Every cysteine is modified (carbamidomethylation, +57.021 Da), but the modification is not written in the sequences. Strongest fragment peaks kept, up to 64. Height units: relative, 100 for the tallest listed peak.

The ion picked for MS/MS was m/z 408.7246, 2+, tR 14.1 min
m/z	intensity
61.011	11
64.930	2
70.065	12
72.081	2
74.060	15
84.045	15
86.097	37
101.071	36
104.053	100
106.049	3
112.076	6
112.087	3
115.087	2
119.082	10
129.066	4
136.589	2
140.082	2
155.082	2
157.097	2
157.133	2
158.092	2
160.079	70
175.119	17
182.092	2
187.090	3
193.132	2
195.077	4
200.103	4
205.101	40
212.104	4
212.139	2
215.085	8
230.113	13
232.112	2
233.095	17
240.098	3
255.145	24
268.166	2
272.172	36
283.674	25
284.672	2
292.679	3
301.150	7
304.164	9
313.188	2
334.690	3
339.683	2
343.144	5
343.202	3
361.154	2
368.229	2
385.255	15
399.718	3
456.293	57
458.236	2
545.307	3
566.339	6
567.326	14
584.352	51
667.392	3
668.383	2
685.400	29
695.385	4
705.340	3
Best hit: MTQALPR (almost certain)
Modified residues: none
Matched intensity: 75%
Source protein: Synapsin-1 (Syn1, O88935)
Location: 414-420
Residues the ladder does not order: none
Identified fragments: imm(P) (70.065) | imm(T) (74.060) | imm(Q-NH3) (84.045) | imm(L/I) (86.097) | imm(Q) (101.071) | imm(M) (104.053) | imm(R-NH3) (112.087) | y1-NH3 (158.092) | y1 (175.119) | internal QA (200.103) | a2 (205.101) | internal TQ-H2O (212.104) | b2-H2O (215.085) | internal TQ (230.113) | b2 (233.095) | y2-NH3 (255.145) | y2 (272.172) | y5(2+) (292.679) | internal TQA (301.150) | internal QAL (313.188) | y6-NH3(2+) (334.690) | b3-H2O (343.144) | y6(2+) (343.202) | b3 (361.154) | y3-NH3 (368.229) | y3 (385.255) | p-H2O(2+) (399.718) | y4 (456.293) | y5-NH3 (567.326) | y5 (584.352) | y6-H2O (667.392) | y6 (685.400)

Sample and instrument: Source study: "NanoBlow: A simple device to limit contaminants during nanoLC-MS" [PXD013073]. In terms of species, the sample is from Mus musculus. Sample details: material: brain tryptic digest; dose: 500 ng peptide injected. The digesting enzyme was trypsin. Spectra from Q Exactive, fragmentation method HCD.